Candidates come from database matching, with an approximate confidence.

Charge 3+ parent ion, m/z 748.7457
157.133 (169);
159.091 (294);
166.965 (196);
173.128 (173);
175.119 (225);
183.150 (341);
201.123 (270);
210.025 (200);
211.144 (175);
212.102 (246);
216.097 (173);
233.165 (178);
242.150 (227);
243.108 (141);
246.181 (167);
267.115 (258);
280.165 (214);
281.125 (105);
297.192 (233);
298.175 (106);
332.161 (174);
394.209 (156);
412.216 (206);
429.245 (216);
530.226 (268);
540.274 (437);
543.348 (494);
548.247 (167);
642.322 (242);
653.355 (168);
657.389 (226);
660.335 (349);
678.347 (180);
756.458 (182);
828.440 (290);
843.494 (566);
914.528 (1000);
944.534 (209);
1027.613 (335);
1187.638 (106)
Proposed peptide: QSTFTLPLSNQLASVNPSLVK [0.90]
PTMs: none; Calculated mass: 2243.2161 Da; Intensity explained: 48%; Bond coverage: 9 of 20; Source protein: Latent-transforming growth factor beta-binding protein 2 (LTBP2, Q14767); Location: 455-475; Organism: Homo sapiens; Residues whose order the peaks leave open: Q1-S2, T3-L6, P7-Q11, P17-L19, V20-K21
Peak annotations: [(216.097, "b2+"), (246.181, "y2+"), (280.165, "internal PLS-H2O"), (298.175, "internal PLS"), (412.216, "internal PLSN"), (540.274, "internal PLSNQ"), (543.348, "y5+"), (653.355, "internal PLSNQL"), (657.389, "y6+"), (660.335, "b6-H2O+"), (678.347, "b6+"), (756.458, "y7+"), (843.494, "y8+"), (914.528, "y9+"), (1027.613, "y10+")]

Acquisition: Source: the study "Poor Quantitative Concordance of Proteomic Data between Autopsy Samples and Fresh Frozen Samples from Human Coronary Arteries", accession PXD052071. The sample was prepared from Homo sapiens. Sample details: material: left anterior descending coronary artery, proximal segment. Proteins were subjected to digestion with trypsin. The peptide ions were fragmented by HCD; the mass spectrometer was Q Exactive HF.